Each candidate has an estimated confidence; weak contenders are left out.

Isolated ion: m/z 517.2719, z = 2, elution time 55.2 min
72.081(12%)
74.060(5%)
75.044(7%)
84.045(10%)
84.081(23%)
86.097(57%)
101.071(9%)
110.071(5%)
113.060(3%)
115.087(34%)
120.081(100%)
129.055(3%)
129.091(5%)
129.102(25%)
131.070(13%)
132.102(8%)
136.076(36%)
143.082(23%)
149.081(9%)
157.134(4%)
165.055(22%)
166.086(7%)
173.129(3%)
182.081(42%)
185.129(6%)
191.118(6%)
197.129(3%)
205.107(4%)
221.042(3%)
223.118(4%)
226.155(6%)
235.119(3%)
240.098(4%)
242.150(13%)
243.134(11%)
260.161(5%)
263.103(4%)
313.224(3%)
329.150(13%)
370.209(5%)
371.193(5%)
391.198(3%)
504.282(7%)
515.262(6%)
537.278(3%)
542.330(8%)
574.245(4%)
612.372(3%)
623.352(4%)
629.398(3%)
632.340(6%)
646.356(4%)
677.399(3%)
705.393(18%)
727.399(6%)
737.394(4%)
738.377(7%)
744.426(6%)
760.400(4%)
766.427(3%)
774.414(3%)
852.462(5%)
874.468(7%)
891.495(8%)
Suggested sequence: KAITAGYFY (99%)
Modified residues: none; Theoretical neutral mass: 1032.5280 Da; Intensity explained: 47%; From protein: Pre-mRNA-splicing factor ATP-dependent RNA helicase DHX16 (DHX16, O60231); Location: 941-949
Interpreted peaks:
72.081(12%) "n/a"
74.060(5%) "imm(T)"
75.044(7%) "n/a"
84.045(10%) "n/a"
84.081(23%) "imm(K-NH3)"
86.097(57%) "imm(L/I)"
101.071(9%) "n/a"
110.071(5%) "n/a"
113.060(3%) "n/a"
115.087(34%) "n/a"
120.081(100%) "imm(F)"
129.055(3%) "n/a"
129.091(5%) "n/a"
129.102(25%) "n/a"
131.070(13%) "n/a"
132.102(8%) "n/a"
136.076(36%) "imm(Y)"
143.082(23%) "n/a"
149.081(9%) "n/a"
157.134(4%) "internal AI-CO"
165.055(22%) "n/a"
166.086(7%) "n/a"
173.129(3%) "n/a"
182.081(42%) "y1"
185.129(6%) "internal AI"
191.118(6%) "n/a"
197.129(3%) "n/a"
205.107(4%) "n/a"
221.042(3%) "n/a"
223.118(4%) "n/a"
226.155(6%) "n/a"
235.119(3%) "n/a"
240.098(4%) "n/a"
242.150(13%) "n/a"
243.134(11%) "n/a"
260.161(5%) "n/a"
263.103(4%) "n/a"
313.224(3%) "b3"
329.150(13%) "y2"
370.209(5%) "n/a"
371.193(5%) "n/a"
391.198(3%) "n/a"
504.282(7%) "n/a"
515.262(6%) "n/a"
537.278(3%) "n/a"
542.330(8%) "b6"
574.245(4%) "n/a"
612.372(3%) "n/a"
623.352(4%) "n/a"
629.398(3%) "n/a"
632.340(6%) "n/a"
646.356(4%) "n/a"
677.399(3%) "a7"
705.393(18%) "b7"
727.399(6%) "n/a"
737.394(4%) "n/a"
738.377(7%) "n/a"
744.426(6%) "n/a"
760.400(4%) "n/a"
766.427(3%) "n/a"
774.414(3%) "n/a"
852.462(5%) "b8"
874.468(7%) "n/a"
891.495(8%) "n/a"

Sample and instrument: Species listed for the study: Homo sapiens and Human immunodeficiency virus 1. Conditions of this sample: strain: CD4.221-C*12:02; material: B lymphoblastoid cells; treatment: HIV-1 NL4-3 PolV472A infection; genotype: virus Pol V472A mutant; time: 3 days post infection; extract: HLA class I peptides (W6/32 immunoprecipitation); fraction: even fraction pool. Was there a digestion step? No, the peptides were measured without protease treatment. Mass spectrometer used: Q Exactive HF.